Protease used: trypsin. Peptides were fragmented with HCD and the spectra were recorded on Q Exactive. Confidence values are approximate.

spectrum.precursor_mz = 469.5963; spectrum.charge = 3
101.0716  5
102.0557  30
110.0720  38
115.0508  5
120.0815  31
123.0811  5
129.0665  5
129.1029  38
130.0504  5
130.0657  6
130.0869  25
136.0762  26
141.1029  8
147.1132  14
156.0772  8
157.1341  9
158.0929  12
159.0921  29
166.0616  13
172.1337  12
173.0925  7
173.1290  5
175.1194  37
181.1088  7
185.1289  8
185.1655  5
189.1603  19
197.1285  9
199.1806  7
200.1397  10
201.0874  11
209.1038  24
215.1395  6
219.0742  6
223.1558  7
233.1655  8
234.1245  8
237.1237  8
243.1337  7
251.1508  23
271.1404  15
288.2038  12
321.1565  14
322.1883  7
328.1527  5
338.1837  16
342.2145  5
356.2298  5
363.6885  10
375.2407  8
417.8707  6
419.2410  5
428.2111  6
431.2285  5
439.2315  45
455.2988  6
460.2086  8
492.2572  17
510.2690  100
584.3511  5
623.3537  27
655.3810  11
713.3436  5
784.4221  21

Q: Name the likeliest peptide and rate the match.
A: VK[GG]LEAEIATYR (90%)

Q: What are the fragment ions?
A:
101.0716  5 unknown
102.0557  30 imm. E
110.0720  38 unknown
115.0508  5 unknown
120.0815  31 unknown
123.0811  5 unknown
129.0665  5 unknown
129.1029  38 unknown
130.0504  5 unknown
130.0657  6 unknown
130.0869  25 unknown
136.0762  26 imm. Y
141.1029  8 unknown
147.1132  14 unknown
156.0772  8 unknown
157.1341  9 unknown
158.0929  12 y(1)-17
159.0921  29 unknown
166.0616  13 unknown
172.1337  12 unknown
173.0925  7 unknown
173.1290  5 unknown
175.1194  37 y(1)
181.1088  7 unknown
185.1289  8 unknown
185.1655  5 unknown
189.1603  19 unknown
197.1285  9 unknown
199.1806  7 unknown
200.1397  10 unknown
201.0874  11 unknown
209.1038  24 unknown
215.1395  6 unknown
219.0742  6 unknown
223.1558  7 unknown
233.1655  8 unknown
234.1245  8 unknown
237.1237  8 unknown
243.1337  7 unknown
251.1508  23 unknown
271.1404  15 unknown
288.2038  12 unknown
321.1565  14 y(2)-17
322.1883  7 unknown
328.1527  5 unknown
338.1837  16 y(2)
342.2145  5 b(2)
356.2298  5 unknown
363.6885  10 unknown
375.2407  8 unknown
417.8707  6 unknown
419.2410  5 unknown
428.2111  6 unknown
431.2285  5 unknown
439.2315  45 y(3)
455.2988  6 b(3)
460.2086  8 unknown
492.2572  17 y(4)-18
510.2690  100 y(4)
584.3511  5 unknown
623.3537  27 y(5)
655.3810  11 b(5)
713.3436  5 unknown
784.4221  21 b(6)

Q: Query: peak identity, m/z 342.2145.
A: At m/z 342.2145: b(2), corresponding to the first 2 residues (VK), charge 1+.

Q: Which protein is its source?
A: Keratin, type I cytoskeletal 18 (KRT18, P05783), residues 371 to 381.

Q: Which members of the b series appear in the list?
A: b2, b3, b5 and b6.